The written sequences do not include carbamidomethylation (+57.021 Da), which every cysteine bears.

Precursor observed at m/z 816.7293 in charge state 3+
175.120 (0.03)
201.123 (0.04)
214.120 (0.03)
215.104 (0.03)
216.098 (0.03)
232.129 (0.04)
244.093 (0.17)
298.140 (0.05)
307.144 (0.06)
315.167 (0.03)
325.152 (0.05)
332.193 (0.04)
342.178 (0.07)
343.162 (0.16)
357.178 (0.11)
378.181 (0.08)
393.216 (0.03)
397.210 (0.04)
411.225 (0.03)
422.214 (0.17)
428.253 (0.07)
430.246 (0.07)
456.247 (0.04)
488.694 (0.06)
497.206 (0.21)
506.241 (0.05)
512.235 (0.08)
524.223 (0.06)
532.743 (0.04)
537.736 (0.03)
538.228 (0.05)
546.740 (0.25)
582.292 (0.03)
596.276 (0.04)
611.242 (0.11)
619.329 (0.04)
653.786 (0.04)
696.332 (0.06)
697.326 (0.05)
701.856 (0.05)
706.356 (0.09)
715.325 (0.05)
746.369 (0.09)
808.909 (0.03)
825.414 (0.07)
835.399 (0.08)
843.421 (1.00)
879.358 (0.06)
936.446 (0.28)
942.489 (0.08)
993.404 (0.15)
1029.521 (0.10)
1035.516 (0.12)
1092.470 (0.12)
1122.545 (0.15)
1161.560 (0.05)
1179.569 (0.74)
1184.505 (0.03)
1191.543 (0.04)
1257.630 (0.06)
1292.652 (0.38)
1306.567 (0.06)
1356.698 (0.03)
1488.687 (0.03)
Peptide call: AAHDESPGNNVVDISVPPTTDGQK [0.90]
Modified residues: none
Formula: C102H162N30O40
Mass error: +3.9 ppm
Explained intensity: 47%
Neutral mass: 2447.166 Da
Order taken from the database: A1-S6, P7-N9, P18-D21, G22-K24
Fragment ions: 332.193 -> y3, 746.369 -> y7, 843.421 -> y8, 422.214 -> y8²⁺, 942.489 -> y9, 1029.521 -> y10, 1257.630 -> y12, 1356.698 -> y13, 611.242 -> b6, 879.358 -> b9, 993.404 -> b10, 497.206 -> b10²⁺, 1092.470 -> b11, 546.740 -> b11²⁺, 1191.543 -> b12, 596.276 -> b12²⁺, 1306.567 -> b13, 653.786 -> b13²⁺, 315.167 -> y3-NH3, 825.414 -> y8-H2O, 488.694 -> b10-NH3²⁺, 537.736 -> b11-H2O²⁺, 538.228 -> b11-NH3²⁺, 201.123 -> internal-IS, 214.120 -> internal-NV, 215.104 -> internal-VD, 397.210 -> internal-PPTT, 512.235 -> internal-PPTTD

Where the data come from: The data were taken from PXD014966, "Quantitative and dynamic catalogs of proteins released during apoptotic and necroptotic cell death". The biological source of the sample is Homo sapiens. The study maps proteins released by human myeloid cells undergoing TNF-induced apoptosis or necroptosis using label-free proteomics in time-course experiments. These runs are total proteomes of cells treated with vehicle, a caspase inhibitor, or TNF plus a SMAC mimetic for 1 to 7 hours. enzyme=trypsin. These are HCD spectra.